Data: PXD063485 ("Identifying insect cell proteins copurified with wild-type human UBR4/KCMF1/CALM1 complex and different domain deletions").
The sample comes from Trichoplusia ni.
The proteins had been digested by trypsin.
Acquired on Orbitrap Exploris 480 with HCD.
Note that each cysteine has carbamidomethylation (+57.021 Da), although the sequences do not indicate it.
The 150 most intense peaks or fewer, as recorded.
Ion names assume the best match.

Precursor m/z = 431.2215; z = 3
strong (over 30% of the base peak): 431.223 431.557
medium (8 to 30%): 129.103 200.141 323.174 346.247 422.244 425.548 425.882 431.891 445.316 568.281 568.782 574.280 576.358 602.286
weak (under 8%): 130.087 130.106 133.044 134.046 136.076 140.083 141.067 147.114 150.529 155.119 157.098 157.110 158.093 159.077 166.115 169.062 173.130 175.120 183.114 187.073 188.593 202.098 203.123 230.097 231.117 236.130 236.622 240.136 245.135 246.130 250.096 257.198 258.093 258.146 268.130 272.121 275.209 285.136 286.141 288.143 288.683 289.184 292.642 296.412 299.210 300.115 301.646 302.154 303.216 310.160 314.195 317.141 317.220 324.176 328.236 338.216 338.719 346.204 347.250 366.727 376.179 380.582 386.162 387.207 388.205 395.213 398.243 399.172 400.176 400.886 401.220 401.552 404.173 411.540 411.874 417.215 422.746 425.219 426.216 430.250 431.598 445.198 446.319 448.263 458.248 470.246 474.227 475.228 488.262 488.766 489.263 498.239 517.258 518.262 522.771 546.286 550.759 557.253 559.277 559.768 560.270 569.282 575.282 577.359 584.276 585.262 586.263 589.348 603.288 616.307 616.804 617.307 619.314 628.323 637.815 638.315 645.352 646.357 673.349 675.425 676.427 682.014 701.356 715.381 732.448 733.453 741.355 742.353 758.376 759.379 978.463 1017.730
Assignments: imm C(cam) (133.04), y1-H2O (157.11), y1-NH3 (158.09), y2++ (166.12), y1 (175.12), int(SIG-H2O) (240.14), y3++ (246.13), int(SIG) (258.15), b2-NH3 (300.12), y4-NH3++ (301.65), y4++ (310.16), y2-NH3 (314.20), b2 (317.14), a3 (376.18), b3-H2O (386.16), y6++ (388.21), int(IGVQ) (398.24), b3 (404.17), prec-H2O+++ (425.22), prec-NH3+++ (425.55), prec-NH3+++ M+1 (425.88), prec-NH3+++ M+2 (426.22), prec+++ (431.22), prec+++ M+1 (431.56), prec+++ M+2 (431.89), int(QCR) (445.20), y3-NH3 (474.23), y3-NH3 M+1 (475.23), y8++ (488.26), y8++ M+1 (488.77), a4 (489.26), b4 (517.26), b4 M+1 (518.26), a5 (546.29), b9-NH3++ (550.76), b5-NH3 (557.25), b9++ (559.28), y9-NH3++ (559.77), y9-NH3++ M+1 (560.27), y9++ (568.28), y9++ M+1 (568.78), y9++ M+2 (569.28), b5 (574.28), b5 M+1 (575.28), y4-NH3 (602.29), y4-NH3 M+1 (603.29), y4 (619.31), a6 (645.35), a6 M+1 (646.36), b6 (673.35), y5-NH3 (701.36), y6-NH3 (758.38), y6-NH3 M+1 (759.38)
Putative peptide: RCSIGVQCRR, near certain
Modified residues: only the fixed ones; Chemical formula: C49H90N22O15S2; Calculated mass: 1290.6397 Da; Mass error: +2.3 ppm; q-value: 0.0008; Organism: Trichoplusia ni; Neutral mass: 1290.643 Da; Residues the ladder does not order: none